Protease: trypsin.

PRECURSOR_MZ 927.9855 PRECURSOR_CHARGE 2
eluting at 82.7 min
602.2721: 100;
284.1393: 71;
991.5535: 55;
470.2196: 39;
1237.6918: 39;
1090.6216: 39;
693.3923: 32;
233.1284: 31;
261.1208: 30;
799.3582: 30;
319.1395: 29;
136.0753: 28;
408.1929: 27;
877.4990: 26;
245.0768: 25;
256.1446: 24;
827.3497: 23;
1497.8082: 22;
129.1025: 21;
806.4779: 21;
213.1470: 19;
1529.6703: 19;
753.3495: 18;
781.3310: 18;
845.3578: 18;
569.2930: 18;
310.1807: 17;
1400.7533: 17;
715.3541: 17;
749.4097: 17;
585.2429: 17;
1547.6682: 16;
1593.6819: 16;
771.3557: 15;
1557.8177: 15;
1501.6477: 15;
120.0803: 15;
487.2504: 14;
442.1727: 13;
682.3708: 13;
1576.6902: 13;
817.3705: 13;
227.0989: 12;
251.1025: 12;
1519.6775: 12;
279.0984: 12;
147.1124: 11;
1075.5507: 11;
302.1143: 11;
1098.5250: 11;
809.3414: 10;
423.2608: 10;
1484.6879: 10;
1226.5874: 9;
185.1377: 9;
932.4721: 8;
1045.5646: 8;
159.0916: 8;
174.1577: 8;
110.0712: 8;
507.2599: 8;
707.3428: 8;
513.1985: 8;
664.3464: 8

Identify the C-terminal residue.
K, lysine.

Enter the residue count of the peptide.
16 residues long.

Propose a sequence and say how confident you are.
EDLPYFVNALGNVLYK
Probability correct: 0.99
Alternative assignments: none

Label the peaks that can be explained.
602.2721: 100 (?);
284.1393: 71 (?);
991.5535: 55 (y9);
470.2196: 39 (?);
1237.6918: 39 (y11);
1090.6216: 39 (y10);
693.3923: 32 (y6);
233.1284: 31 (?);
261.1208: 30 (?);
799.3582: 30 (?);
319.1395: 29 (?);
136.0753: 28 (Y immonium);
408.1929: 27 (int(PYF));
877.4990: 26 (?);
245.0768: 25 (b2);
256.1446: 24 (?);
827.3497: 23 (?);
1497.8082: 22 (y13);
129.1025: 21 (y1-H2O);
806.4779: 21 (y7);
213.1470: 19 (?);
1529.6703: 19 (?);
753.3495: 18 (?);
781.3310: 18 (?);
845.3578: 18 (?);
569.2930: 18 (?);
310.1807: 17 (y2);
1400.7533: 17 (y12);
715.3541: 17 (?);
749.4097: 17 (y13 2+);
585.2429: 17 (?);
1547.6682: 16 (?);
1593.6819: 16 (?);
771.3557: 15 (?);
1557.8177: 15 (?);
1501.6477: 15 (?);
120.0803: 15 (F immonium);
487.2504: 14 (?);
442.1727: 13 (?);
682.3708: 13 (?);
1576.6902: 13 (?);
817.3705: 13 (?);
227.0989: 12 (?);
251.1025: 12 (?);
1519.6775: 12 (?);
279.0984: 12 (?);
147.1124: 11 (y1);
1075.5507: 11 (?);
302.1143: 11 (?);
1098.5250: 11 (?);
809.3414: 10 (?);
423.2608: 10 (y3);
1484.6879: 10 (?);
1226.5874: 9 (?);
185.1377: 9 (?);
932.4721: 8 (?);
1045.5646: 8 (?);
159.0916: 8 (?);
174.1577: 8 (?);
110.0712: 8 (?);
507.2599: 8 (int(PYFV));
707.3428: 8 (?);
513.1985: 8 (?);
664.3464: 8 (?)

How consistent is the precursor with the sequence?
Taking 927.9855 as the calculated m/z, the error equals +0.1 ppm.

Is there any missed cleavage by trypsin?
Missed cleavages: none.

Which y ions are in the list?
y1, y2, y3, y6, y7, y9, y10, y11, y12 and y13.